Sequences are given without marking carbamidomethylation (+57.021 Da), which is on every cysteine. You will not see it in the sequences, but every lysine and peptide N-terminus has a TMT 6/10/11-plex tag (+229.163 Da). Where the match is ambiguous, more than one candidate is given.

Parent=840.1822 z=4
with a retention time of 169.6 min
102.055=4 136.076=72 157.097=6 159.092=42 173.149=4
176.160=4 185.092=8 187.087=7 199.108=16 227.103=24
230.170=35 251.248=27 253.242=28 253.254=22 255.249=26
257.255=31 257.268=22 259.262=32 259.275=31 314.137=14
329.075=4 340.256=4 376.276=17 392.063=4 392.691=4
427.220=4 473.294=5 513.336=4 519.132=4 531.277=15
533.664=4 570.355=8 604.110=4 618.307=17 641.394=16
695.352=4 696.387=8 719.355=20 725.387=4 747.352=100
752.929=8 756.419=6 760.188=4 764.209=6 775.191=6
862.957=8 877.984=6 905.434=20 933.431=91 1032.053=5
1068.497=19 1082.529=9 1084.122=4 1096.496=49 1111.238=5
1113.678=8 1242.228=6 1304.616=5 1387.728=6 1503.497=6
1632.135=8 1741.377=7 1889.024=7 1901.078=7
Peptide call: WDSEWYISPELSMLYDKDAGHK
Match probability: 99%
Alternatives: n/a
Modified residues: only the fixed ones | Calculated monoisotopic mass: 3356.6996 Da | Mass error: +0.0 ppm | Matched intensity: 63% | Bonds covered: 13 of 21 | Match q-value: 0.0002 | Residues the ladder does not order: W1-D2, I7-M13, Y15-D16
Explained peaks: 102.055 (immonium E) | 136.076 (immonium Y) | 157.097 (int(SP-CO)) | 159.092 (immonium W) | 185.092 (int(SP)) | 199.108 (int(PE-CO)) | 227.103 (int(PE)) | 230.170 (intact tag) | 314.137 (int(SPE)) | 376.276 (y1) | 427.220 (int(ISPE)) | 473.294 (int(DK)) | 513.336 (y2) | 531.277 (b2) | 570.355 (y3) | 618.307 (b3) | 641.394 (y4) | 696.387 (y8²⁺) | 719.355 (a4) | 747.352 (b4) | 752.929 (y9²⁺) | 756.419 (y5) | 905.434 (a5) | 933.431 (b5) | 1068.497 (a6) | 1096.496 (b6) | 1113.678 (y6)

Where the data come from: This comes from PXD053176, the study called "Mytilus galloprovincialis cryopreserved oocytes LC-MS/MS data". The biological material was derived from Mytilus galloprovincialis. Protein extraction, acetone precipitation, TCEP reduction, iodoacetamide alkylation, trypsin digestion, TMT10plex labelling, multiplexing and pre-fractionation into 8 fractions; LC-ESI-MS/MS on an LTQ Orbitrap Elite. Recorded for this sample: material: oocytes; multiplexed conditions: seawater control, DMSO 1.5 M, ethylene glycol 1.5 M, each cryoprotectant with flash freezing or monitored slow freezing; fraction: 6. For digestion, trypsin was used. The instrument in this experiment was LTQ Orbitrap Elite.